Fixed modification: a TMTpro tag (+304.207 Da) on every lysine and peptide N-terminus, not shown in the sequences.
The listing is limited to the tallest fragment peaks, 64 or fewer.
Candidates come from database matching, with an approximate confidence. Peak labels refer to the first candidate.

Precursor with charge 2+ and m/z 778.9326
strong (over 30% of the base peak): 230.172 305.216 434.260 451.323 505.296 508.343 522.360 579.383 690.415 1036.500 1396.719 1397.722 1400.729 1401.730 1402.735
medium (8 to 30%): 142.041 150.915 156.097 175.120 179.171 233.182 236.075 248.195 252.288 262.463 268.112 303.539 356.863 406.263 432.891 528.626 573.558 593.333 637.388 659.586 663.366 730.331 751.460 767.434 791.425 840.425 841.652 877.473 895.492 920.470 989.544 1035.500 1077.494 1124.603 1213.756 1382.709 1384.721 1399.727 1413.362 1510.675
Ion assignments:
451.32 → y1 +K
522.36 → y2 +A
637.39 → y3 +D
434.26 → b1 +E
505.30 → b2 +A
663.37 → b4 +SA
791.43 → b5 +Q
920.47 → b6 +E
1035.50 → b7 +D
877.47 → y5-NH3
406.26 → a1
305.22 → cleaved tag
Sequence: EASAQEDAK
Confidence: high
Theoretical neutral mass: 1555.8339 Da
Precursor error: +10.8 ppm
Explained intensity: 27%
Cleavages seen: 7 of 8
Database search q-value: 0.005
Protein match: Endoplasmic reticulum metallopeptidase 1 (Ermp1, Q3UVK0)
Position in protein: 32-40
Organism: Mus musculus
Observed mass: 1555.851 Da
Residues whose order the peaks leave open: S3-A4

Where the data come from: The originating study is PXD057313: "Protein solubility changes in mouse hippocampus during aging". The biological material was derived from Mus musculus. Conditions of this sample: run type: fraction series; material: hippocampus; fraction: 20. Protein cleavage by trypsin. Instrument = Orbitrap Exploris 480; fragmentation = HCD.